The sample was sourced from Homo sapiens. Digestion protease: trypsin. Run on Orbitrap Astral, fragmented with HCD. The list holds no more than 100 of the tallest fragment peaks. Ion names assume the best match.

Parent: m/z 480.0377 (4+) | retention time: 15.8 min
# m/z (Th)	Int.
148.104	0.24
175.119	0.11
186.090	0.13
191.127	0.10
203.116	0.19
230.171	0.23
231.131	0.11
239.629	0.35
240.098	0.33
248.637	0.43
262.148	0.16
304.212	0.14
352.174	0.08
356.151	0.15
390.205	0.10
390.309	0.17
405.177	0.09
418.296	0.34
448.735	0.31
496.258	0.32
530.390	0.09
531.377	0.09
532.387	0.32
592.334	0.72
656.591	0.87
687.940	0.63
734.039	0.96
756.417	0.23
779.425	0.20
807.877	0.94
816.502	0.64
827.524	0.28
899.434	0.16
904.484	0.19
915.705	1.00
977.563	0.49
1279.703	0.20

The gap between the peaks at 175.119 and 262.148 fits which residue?
The gap is 87.029, which matches serine (S), residue mass 87.032.

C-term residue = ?
Arginine (R)

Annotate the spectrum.
175.119 = y1 +R; 262.148 = y2 +S; 496.258 = y4 +PH; 248.637 = y4^2; 756.417 = y6 +FL; 418.296 = b1 +[TMTpro]-I; 531.377 = b2 +L; 239.629 = y4-18^2; 390.309 = a1

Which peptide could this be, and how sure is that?
  [TMTpro]-ILLLEQFFLPHSR - high

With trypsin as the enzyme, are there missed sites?
Missed sites: 0.

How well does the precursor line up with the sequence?
The calculated m/z is 480.0375, so the error is +0.4 ppm.